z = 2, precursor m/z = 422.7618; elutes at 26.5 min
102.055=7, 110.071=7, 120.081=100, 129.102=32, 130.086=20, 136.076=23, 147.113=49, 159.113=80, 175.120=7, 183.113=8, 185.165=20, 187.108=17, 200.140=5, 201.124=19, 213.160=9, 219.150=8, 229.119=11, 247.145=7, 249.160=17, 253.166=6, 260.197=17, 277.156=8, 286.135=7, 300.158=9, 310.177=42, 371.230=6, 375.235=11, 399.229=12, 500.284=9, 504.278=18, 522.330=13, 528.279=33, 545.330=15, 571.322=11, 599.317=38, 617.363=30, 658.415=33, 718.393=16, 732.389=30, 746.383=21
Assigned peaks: 147.113 [y(1)] | 260.197 [y(2)] | 545.330 [y(5)] | 658.415 [y(6)] | 187.108 [b(2)] | 129.102 [y(1)-H2O] | 130.086 [y(1)-NH3] | 159.113 [a(2)] | 300.158 [int. IGE] | 102.055 [immonium E]
Best candidate: SVIGEVIK
Assignment confidence: 0.95
Not ruled out: none found
Mass error: +2.9 ppm
Matched intensity: 34%
Bonds covered: 4 of 7
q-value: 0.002
Neutral mass: 843.509 Da
Order taken from the database: S1-V2, G4-V6
Probably co-isolated: LREEAFVIYK (3+), giving 310.177 [y(2)] | 522.330 [y(4)] | 528.279 [b(4)] | 599.317 [b(5)] | 746.383 [b(6)]

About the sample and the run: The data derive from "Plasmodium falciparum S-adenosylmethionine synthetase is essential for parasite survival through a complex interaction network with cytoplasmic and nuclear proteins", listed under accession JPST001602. Conditions of this sample: organism: Plasmodium falciparum; strain: NF54; extract: streptavidin pull-down of biotinylated proteins; method: nanoLC-MS/MS Orbitrap Exploris 480 DDA positive mode. The proteins had been digested by trypsin. Dissociation method: HCD.